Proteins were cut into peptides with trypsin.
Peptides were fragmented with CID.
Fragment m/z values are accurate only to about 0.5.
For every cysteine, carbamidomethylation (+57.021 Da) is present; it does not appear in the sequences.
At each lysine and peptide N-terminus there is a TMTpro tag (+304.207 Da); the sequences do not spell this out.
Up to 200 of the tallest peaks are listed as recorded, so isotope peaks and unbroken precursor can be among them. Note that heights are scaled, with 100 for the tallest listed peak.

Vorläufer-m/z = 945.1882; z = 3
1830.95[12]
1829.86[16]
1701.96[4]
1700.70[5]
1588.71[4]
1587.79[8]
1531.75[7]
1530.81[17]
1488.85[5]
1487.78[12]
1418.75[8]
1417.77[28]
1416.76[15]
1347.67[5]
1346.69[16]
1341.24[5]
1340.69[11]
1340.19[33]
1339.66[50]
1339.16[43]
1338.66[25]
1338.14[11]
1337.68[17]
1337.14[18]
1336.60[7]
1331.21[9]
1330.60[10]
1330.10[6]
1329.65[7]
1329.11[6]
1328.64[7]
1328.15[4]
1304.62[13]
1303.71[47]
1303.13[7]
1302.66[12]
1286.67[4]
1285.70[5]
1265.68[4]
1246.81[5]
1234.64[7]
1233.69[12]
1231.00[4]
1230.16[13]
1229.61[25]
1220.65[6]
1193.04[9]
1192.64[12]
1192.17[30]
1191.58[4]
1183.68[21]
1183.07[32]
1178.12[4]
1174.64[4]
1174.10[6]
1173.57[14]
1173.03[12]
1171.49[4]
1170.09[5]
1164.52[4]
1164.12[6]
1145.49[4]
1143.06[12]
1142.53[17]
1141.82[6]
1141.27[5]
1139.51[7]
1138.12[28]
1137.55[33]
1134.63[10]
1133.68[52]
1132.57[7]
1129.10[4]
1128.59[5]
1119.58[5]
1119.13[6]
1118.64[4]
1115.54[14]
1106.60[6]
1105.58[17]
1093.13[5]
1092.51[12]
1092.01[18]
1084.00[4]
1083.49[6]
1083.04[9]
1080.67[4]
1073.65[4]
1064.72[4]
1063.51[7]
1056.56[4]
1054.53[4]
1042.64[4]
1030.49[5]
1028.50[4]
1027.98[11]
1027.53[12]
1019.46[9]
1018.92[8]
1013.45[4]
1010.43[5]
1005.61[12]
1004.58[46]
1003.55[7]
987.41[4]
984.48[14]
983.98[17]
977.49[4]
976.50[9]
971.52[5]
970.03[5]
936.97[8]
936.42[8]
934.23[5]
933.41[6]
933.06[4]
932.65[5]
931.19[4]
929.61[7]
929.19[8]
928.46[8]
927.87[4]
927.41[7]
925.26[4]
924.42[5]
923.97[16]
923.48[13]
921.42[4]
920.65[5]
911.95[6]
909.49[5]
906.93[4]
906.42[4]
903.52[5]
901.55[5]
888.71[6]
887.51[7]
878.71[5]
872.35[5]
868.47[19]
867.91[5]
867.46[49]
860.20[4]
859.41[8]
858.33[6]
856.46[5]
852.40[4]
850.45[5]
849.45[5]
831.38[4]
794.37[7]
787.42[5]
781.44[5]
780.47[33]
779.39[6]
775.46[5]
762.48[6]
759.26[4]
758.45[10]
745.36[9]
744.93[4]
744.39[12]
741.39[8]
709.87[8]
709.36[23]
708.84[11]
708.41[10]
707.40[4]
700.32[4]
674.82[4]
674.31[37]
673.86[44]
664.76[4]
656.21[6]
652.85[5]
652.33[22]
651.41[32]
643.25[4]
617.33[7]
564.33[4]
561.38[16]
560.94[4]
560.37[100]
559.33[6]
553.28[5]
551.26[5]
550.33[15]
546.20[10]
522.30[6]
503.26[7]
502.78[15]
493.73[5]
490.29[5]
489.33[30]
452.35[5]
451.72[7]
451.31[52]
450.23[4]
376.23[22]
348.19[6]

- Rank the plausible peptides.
  ALAPTW[Dioxidation]EQLALGLEHSETVK
ID confidence: 0.90

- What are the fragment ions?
  y1	451.31
y2	550.33
y3	651.41
y4	780.47
y5	867.46
y6	1004.58
y6^2	502.78
y7	1133.68
y9	1303.71
y10	1416.76
y10^2	708.84
y11	1487.78
y11^2	744.39
y17^2	1137.55
y18^2	1173.57
y19^2	1230.16
b1	376.23
b2	489.33
b3	560.37
b5	758.45
b6	976.50
b7	1105.58
b8	1233.69
b9	1346.69
b9^2	673.86
b10	1417.77
b11	1530.81
b12	1587.79
b14	1829.86
b15^2	983.98
b16^2	1027.53
b17^2	1092.01
b18^2	1142.53
b19^2	1192.17
y4-18	762.48
y5-18	849.45
y9-18	1285.70
b17-18^2	1083.04
b19-18^2	1183.07
b2 M+1	490.29
y2 M+1	551.26
b5 M+1	759.26
y4 M+1	781.44
b6 M+1	977.49
y6 M+1	1005.61
b7 M+1	1106.60
y7 M+1	1134.63
b8 M+1	1234.64
y9 M+1	1304.62
b9 M+1	1347.67
b10 M+1	1418.75
y11 M+1	1488.85
b11 M+1	1531.75
b12 M+1	1588.71
b14 M+1	1830.95

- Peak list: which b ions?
  b1, b2, b3, b5, b6, b7, b8, b9, b10, b11, b12, b14, b15, b16, b17, b18 and b19.

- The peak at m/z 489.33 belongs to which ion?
  Peak at m/z 489.33, assigned b2: the first 2 residues (AL), charge 1+.

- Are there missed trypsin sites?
  Zero missed sites.